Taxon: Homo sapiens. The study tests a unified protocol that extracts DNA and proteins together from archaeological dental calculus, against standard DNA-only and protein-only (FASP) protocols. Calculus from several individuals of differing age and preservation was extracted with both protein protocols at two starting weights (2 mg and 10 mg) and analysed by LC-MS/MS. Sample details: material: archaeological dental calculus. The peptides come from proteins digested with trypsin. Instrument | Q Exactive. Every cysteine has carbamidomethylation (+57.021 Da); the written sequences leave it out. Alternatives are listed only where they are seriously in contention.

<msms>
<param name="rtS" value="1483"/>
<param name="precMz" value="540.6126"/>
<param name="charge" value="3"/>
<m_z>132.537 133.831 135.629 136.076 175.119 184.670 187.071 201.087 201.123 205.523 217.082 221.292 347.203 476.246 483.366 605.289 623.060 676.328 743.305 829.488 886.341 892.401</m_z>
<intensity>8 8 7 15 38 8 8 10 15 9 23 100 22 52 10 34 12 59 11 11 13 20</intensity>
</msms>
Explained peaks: 175.119 y1 +R, 347.203 y3 +AT, 476.246 y4 +Q[Deamidated], 605.289 y5 +E, 676.328 y6 +A, 892.401 y8 +SE, 201.087 internal-EA, 201.123 internal-LS, 217.082 internal-SE
First choice: TKKQELSEAEQ[Deamidated]ATR
Certainty: 90%
Close rivals: none found
Modifications: deamidation on Q11; Formula: C66H114N20O27; Calculated mass: 1618.8162 Da; Mass error: -0.2 ppm; Intensity explained: 55%; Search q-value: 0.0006; Neutral mass: 1618.816 Da